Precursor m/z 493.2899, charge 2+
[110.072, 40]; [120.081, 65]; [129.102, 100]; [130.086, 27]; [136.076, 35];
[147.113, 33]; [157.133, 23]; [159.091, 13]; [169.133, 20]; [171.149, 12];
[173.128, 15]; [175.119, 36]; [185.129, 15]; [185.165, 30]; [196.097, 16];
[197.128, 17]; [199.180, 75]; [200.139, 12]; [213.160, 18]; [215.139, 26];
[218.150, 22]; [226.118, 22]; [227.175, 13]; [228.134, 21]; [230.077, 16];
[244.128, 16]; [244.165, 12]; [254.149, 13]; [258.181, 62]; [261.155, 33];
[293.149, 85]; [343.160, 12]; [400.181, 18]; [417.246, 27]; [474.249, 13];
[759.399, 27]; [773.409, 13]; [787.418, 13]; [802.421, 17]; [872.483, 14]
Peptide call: LLDNLGVNK, 0.99
Modified residues: none
Precursor mass error: +4.9 ppm
Intensity explained: 36%
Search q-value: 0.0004
Source protein: Homoserine O-acetyltransferase (NCU00536, Q7SDK8)
Taxon: Neurospora crassa
Stretches of unproven order: D3-L5, G6-V7
Annotation:
y1-H2O: 129.10
y1-NH3: 130.09
y1: 147.11
a2: 199.18
b2: 227.18
y2-NH3: 244.13
y2: 261.16
int. LDN: 343.16
int. DNLG: 400.18
y4: 417.25
y7: 759.40
y8: 872.48

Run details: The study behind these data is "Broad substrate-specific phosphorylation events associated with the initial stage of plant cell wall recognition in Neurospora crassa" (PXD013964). The sample analysed here came from Neurospora crassa. The sample: strain: FGSC 2489; genotype: wild type; medium: Vogel's salts, pre-grown on 2% sucrose; treatment: glucomannodextrins; dose: 2 mM; time: 2 minute. The digesting enzyme was trypsin. Acquisition instrument: Q Exactive.